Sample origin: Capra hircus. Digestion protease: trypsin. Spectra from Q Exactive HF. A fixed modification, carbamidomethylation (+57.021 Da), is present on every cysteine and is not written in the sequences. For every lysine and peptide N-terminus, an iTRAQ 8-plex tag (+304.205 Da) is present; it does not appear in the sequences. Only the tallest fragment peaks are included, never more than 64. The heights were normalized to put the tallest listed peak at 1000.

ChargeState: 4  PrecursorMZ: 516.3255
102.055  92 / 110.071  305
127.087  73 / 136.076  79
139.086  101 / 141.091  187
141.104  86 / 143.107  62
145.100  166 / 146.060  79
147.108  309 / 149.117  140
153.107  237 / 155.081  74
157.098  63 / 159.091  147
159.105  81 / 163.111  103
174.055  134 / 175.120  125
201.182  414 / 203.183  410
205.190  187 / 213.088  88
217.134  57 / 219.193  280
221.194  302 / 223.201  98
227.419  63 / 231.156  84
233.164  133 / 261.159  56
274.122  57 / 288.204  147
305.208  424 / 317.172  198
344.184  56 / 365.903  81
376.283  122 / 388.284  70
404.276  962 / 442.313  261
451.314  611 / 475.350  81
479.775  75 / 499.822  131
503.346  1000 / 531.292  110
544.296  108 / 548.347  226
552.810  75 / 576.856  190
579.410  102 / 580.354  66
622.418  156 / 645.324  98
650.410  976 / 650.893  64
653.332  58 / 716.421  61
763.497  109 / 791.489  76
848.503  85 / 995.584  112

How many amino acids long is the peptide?
The peptide has 10 residues.

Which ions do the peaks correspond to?
451.314 -> y1 +K | 442.313 -> y2^2 +K | 499.822 -> y3^2 +D | 548.347 -> y4^2 +P | 365.903 -> y4^3 | 576.856 -> y5^2 +G | 404.276 -> b1 +V | 503.346 -> b2 +V | 650.410 -> b3 +F | 763.497 -> b4 +I | 376.283 -> a1 | 475.350 -> a2 | 622.418 -> a3 | 127.087 -> internal GP-28 | 155.081 -> internal GP | 233.164 -> internal FI-28 | 261.159 -> internal FI | 305.208 -> intact tag

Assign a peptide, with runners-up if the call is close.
{"VVFIFGPDKK": 0.99}

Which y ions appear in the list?
y1, y2, y3, y4 and y5.

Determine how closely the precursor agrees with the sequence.
The m/z calculates to 516.3261, so the error is -1.2 ppm.